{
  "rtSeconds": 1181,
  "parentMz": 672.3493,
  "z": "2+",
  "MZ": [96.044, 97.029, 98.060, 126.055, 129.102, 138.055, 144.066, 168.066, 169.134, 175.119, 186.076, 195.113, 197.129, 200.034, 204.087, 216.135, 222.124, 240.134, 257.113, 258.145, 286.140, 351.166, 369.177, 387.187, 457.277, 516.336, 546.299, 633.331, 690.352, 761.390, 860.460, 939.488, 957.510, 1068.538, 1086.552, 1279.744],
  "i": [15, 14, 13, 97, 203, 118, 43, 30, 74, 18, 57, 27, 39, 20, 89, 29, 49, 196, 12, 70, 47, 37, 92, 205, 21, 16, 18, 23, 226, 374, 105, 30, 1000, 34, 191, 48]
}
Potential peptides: {"EKEPVAGSTNVGR": "99%"}
Modifications: none
Monoisotopic mass: 1342.6841 Da
Precursor mass error: -0.0 ppm
Matched intensity: 72%
Bonds covered: 8 of 12
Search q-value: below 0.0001
Neutral mass: 1342.684 Da
Peak assignments:
y1 +R	175.12
y5	546.30
y6 +S	633.33
y7 +G	690.35
y8 +A	761.39
y9 +V	860.46
y10 +P	957.51
y11 +E	1086.55
b2 +EK	258.15
b3 +E	387.19
y11-H2O	1068.54
b2-H2O	240.13
b3-H2O	369.18
internal PV-CO	169.13
internal PV	197.13

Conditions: The sample material stems from Schistosoma mansoni. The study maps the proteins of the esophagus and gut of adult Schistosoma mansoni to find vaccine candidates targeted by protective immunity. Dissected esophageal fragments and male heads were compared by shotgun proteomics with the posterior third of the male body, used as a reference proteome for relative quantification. Experimental condition: material: esophageal fragment; time: adult, 45 days after mouse infection. Enzyme used for proteolysis: trypsin.